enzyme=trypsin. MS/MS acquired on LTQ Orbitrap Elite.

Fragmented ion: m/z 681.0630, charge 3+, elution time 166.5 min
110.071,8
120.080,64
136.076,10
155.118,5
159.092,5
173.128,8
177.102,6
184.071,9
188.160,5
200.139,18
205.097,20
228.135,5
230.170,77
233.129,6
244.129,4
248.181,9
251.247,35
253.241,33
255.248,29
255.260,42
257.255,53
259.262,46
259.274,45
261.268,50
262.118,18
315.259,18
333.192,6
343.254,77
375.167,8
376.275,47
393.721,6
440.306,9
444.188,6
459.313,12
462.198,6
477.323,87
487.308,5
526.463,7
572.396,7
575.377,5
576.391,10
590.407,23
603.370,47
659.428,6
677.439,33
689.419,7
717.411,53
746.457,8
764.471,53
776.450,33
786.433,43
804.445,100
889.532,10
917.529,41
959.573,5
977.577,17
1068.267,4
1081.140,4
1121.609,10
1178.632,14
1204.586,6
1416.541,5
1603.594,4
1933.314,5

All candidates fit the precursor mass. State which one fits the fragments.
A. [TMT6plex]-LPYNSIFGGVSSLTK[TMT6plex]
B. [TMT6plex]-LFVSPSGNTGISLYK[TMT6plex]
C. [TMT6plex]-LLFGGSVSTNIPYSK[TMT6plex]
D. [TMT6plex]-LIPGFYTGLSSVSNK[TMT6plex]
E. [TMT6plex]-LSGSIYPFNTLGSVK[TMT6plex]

A = [TMT6plex]-LPYNSIFGGVSSLTK[TMT6plex].

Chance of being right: 0.99
Peak identities: imm F 120.080; imm Y 136.076; int. FG-CO 177.102; int. FG 205.097; cleaved tag 230.170; int. GVS 244.129; int. FGG 262.118; a1 315.259; b1 343.254; int. PYN 375.167; y1 376.275; b2 440.306; y2-H2O 459.313; int. PYNS 462.198; y2 477.323; y3-H2O 572.396; a3 575.377; y3 590.407; b3 603.370; y4-H2O 659.428; y4 677.439; a4 689.419; b4 717.411; y5-H2O 746.457; y5 764.471; a5 776.450; b5-H2O 786.433; b5 804.445; a6 889.532; b6 917.529; y8-H2O 959.573; y8 977.577; b8 1121.609; b9 1178.632